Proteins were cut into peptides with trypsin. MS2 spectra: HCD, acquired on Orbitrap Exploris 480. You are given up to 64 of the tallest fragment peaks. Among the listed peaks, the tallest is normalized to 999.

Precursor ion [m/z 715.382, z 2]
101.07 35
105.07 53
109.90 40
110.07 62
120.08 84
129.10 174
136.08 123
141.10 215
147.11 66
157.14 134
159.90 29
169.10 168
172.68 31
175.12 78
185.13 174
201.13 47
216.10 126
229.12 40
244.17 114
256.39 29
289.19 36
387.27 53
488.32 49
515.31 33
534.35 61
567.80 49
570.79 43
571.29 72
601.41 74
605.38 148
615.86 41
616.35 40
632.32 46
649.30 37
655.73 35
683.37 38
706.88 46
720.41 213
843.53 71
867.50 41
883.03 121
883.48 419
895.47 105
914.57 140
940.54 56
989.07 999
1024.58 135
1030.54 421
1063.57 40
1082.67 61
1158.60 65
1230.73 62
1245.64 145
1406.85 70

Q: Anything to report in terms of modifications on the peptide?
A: No.

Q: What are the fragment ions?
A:
* 101.07 = Q immonium
* 120.08 = F immonium
* 136.08 = Y immonium
* 157.14 = a2
* 175.12 = y1
* 185.13 = b2
* 216.10 = SQ internal
* 244.17 = a3
* 387.27 = y3
* 534.35 = y4
* 570.79 = y9-H2O++
* 571.29 = y9-NH3++
* 605.38 = y5
* 706.88 = prec-NH3++
* 720.41 = y6
* 883.48 = y7
* 1030.54 = y8
* 1158.60 = y9
* 1245.64 = y10

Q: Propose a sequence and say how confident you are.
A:
* LASQFYDAFLVR: confident

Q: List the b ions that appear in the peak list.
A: b2.